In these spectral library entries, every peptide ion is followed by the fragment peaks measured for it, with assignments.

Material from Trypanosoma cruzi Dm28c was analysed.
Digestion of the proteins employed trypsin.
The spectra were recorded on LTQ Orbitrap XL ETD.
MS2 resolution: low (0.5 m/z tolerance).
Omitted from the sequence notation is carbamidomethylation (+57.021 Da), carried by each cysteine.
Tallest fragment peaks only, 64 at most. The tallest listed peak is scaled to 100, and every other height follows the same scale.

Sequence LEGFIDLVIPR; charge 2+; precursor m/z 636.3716
712.46|100 [y6]
825.54|85 [y7]
385.29|62 [y3]
1029.63|62 [y9]
887.50|48 [b8]
593.63|46
484.29|45 [y4]
272.19|45 [y2 or a3]
713.42|33 [y6 iso1]
1030.61|31 [y9 iso1]
597.43|26 [y5]
1000.55|25 [b9]
419.30|25 [a4]
888.46|23 [b8 iso1]
826.54|21 [y7 iso1]
600.34|20
447.26|19 [b4]
243.14|18 [b2]
601.45|18
300.25|17 [b3]
515.29|17 [y9(2+)]
1001.56|16 [b9 iso1]
788.52|16 [b7]
714.55|16
766.84|15
859.59|15
560.30|14 [b5]
823.22|13
675.42|13 [b6]
215.19|13 [a2]
590.32|12
771.42|12
584.72|12
573.33|12
532.36|12 [a5]
574.42|12
592.34|11
401.24|11
845.21|11
429.37|11
579.69|11
676.37|10
868.06|10
609.30|10
598.37|10 [y5 iso1]
561.43|9
608.43|9
542.56|9
485.39|9 [y4 iso1]
587.53|9
522.16|9
774.47|9
591.30|9
844.45|9
546.37|8
726.28|8
420.37|7
671.35|7
572.37|7
720.51|7
540.51|7
521.38|7
657.41|7 [b6-18]
576.51|7
Probability correct: 99%

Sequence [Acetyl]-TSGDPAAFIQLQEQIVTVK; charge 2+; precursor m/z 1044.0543
1299.63|100
843.20|87 [y15(2+)]
1186.74|77
1400.78|68 [b13]
1642.90|64
998.91|60
347.28|59 [y3]
1740.81|56 [b16]
816.64|55 [y7]
891.24|50
971.63|48
1143.62|47 [b11]
1741.84|47 [b16 iso1]
1447.01|47
970.43|45
894.81|43
1404.67|43
414.33|39
1057.76|39 [y9]
835.44|38
1000.47|37
973.16|35
606.26|35
904.08|34
992.96|34
1343.03|34
855.63|33
965.01|33
1502.56|32
1446.21|30
1185.59|30 [y10]
511.14|30
981.60|29
991.21|29
1168.88|28
442.06|28
874.47|27 [a9]
670.32|27
717.25|26
541.27|26
872.59|26
672.43|26
902.47|25 [b9]
1297.36|25
1144.66|25 [b11 iso1]
496.28|25
687.55|24 [y6]
856.74|24
1058.82|24 [y9 iso1]
1002.21|23
831.18|23
504.35|23
785.29|22
1120.79|22
755.26|22
738.28|22
726.40|22
1936.88|21
1642.04|21 [b15]
1280.81|20 [y11-18]
451.17|20
832.16|20
926.63|20 [y8-18]
817.42|20
Probability correct: 99%

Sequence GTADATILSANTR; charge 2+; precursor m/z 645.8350
491.22|100
492.23|88
548.35|47 [y5]
661.44|45 [y6]
612.32|33 [b7-18]
617.22|31 [y12(2+)]
558.17|30
461.29|27 [y4]
559.22|25
610.26|25
525.33|23
493.19|22
600.22|22
601.30|21
474.22|20
490.28|19
423.14|18
725.48|18 [b8-18]
464.27|18
599.27|18
569.30|17
611.22|17
463.23|16
509.26|16
526.24|16
774.55|15 [y7]
473.23|15
618.21|15
570.29|15
609.33|15
616.39|14
449.18|13
489.22|13
743.40|12 [b8]
510.29|12
495.36|12
422.24|11
593.44|11
586.28|11
613.21|11 [b7-18 iso1]
662.47|11 [y6 iso1]
494.21|11
875.55|11 [y8]
524.34|11
404.14|11
475.27|11
594.30|10
465.40|10
533.09|10
371.15|10
540.32|10
387.27|10
428.32|10
549.44|10 [y5 iso1]
587.23|10
568.40|10
560.29|10
582.33|10
557.37|10
523.14|9
595.32|9
532.21|9
382.17|9
450.19|9
Probability correct: 99%

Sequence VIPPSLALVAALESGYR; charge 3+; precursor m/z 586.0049
772.66|100 [y15(2+)]
515.51|26
395.19|26 [y3]
482.08|23 [y4]
611.28|23 [y5]
531.89|21
467.45|19
773.45|18
509.49|18
820.43|16 [y16-17(2+) or y16-18(2+)]
681.61|14 [b14(2+)]
410.88|14
724.34|12 [y6]
678.44|9 [b7]
638.06|8 [b13(2+)]
375.47|8
213.05|7
550.18|7
338.18|7 [y2]
612.30|6 [y5 iso1]
933.64|6
516.69|6
483.17|6
821.43|5
701.08|5
551.24|5
749.38|5
517.39|5
725.37|5 [y6 iso1]
396.30|5
763.62|5
791.60|5
795.32|4 [y7]
638.87|4
679.49|4 [b7 iso1]
594.66|4
541.39|4
750.49|4
540.25|4
185.06|3 [a2]
934.55|3
542.27|3
558.36|3
543.30|3
866.45|3 [y8]
557.33|3
472.30|3
1062.64|2
525.11|2
682.49|2
549.20|2
532.85|2
339.45|2
890.54|2 [b9]
822.33|2
552.11|2
685.43|2
701.99|2
959.65|2
555.32|2
792.53|2
1063.70|2
524.04|2
1032.77|2 [b11]
Probability correct: 99%